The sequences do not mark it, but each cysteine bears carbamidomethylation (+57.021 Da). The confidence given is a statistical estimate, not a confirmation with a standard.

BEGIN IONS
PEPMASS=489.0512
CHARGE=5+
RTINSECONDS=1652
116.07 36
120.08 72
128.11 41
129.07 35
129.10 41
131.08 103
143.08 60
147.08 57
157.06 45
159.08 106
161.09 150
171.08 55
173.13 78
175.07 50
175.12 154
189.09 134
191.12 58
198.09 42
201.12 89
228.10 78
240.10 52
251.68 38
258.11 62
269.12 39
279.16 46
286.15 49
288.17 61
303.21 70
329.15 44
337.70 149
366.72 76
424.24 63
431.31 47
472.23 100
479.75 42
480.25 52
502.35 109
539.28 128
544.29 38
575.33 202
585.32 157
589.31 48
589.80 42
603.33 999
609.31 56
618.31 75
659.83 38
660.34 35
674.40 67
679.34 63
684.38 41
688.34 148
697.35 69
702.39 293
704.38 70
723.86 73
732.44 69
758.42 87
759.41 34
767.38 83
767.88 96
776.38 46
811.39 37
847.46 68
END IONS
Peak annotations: 603.33 (b5), 702.39 (b6), 575.33 (a5), 585.32 (b5-H2O), 175.12 (y1), 161.09 (int(TS-CO)), 688.34 (y13-H2O^2), 189.09 (int(TS)), 539.28 (y9^2), 502.35 (y4), 159.08 (int(SA)), 131.08 (int(SA-CO)), 472.23 (b4-H2O), 767.88 (y15-H2O^2 13C), 201.12 (int(VT)), 767.38 (y15-H2O^2), 173.13 (int(VT-CO)), 366.72 (y6^2), 618.31 (y11^2), 723.86 (y14-H2O^2), 120.08 (immonium F), 303.21 (y2), 732.44 (y6), 697.35 (y13^2), 847.46 (y7), 674.40 (a6), 424.24 (y7^2), 147.08 (int(SS-CO)), 609.31 (y11-H2O^2), 171.08 (int(TS-H2O)), 480.25 (b9-H2O^2), 175.07 (int(SS)), 286.15 (b2), 431.31 (y3), 776.38 (y15^2), 157.06 (int(SS-H2O)), 589.80 (y10^2), 479.75 (y8-H2O^2), 684.38 (b6-H2O), 269.12 (b2-NH3), 251.68 (y4^2), 659.83 (y12-H2O^2), 811.39 (y16-NH3^2), 129.07 (int(AG))
Match: ERFGIVTSSAGTGTTEDTEAKKR
Probability: 0.99
Modified residues: none
Elemental formula: C101H169N31O39
Calculated monoisotopic mass: 2440.2194 Da
Protein: SAP domain-containing ribonucleoprotein (SARNP, P82979)
Protein's organism: Homo sapiens
Stretches of unproven order: E1-R2, F3-I5, T7-S8, S9-A10, G11-T12, T15-E16, T18-E19

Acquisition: Species: Homo sapiens. The digest was prepared with trypsin. Fragmentation method: HCD.